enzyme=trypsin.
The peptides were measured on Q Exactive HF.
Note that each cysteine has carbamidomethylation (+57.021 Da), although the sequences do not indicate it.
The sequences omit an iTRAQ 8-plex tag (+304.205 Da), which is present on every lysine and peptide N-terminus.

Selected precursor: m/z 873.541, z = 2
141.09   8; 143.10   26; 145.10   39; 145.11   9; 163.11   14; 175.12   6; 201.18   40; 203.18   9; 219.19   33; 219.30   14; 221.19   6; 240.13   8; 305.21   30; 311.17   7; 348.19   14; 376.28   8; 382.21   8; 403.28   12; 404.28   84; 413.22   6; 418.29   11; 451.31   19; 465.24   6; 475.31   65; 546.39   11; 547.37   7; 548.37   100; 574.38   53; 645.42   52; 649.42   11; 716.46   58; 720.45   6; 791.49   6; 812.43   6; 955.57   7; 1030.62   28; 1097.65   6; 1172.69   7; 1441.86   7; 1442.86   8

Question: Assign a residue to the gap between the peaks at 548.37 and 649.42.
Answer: The spacing comes out at 101.05. That corresponds to threonine (T), residue mass 101.05.

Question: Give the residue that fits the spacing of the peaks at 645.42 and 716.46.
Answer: The observed gap, 71.04, agrees with the residue mass of alanine (A), 71.04.

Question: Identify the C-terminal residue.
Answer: Residue: lysine (K).

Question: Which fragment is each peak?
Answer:
| m/z | ion |
|---|---|
| 451.31 | y1 +K |
| 548.37 | y2 +P |
| 649.42 | y3 +T |
| 720.45 | y4 +A |
| 791.49 | y5 +A |
| 1030.62 | y8 +PAA |
| 1172.69 | y10 +AA |
| 404.28 | b1 +V |
| 475.31 | b2 +A |
| 574.38 | b3 +V |
| 645.42 | b4 +A |
| 716.46 | b5 +A |
| 955.57 | b8 +PAA |
| 1097.65 | b10 +AA |
| 376.28 | a1 |
| 546.39 | a3 |
| 240.13 | internal-AAP |
| 311.17 | internal-AAPA |
| 382.21 | internal-PAAAA |
| 305.21 | tag ion |

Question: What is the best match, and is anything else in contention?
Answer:
  VAVAAPAAAATPK 99%

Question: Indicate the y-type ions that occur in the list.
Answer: y1, y2, y3, y4, y5, y8 and y10.

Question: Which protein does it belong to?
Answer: Nucleolar and coiled-body phosphoprotein 1 (C7M84_018685, A0A423SGR0), residues 80 to 92.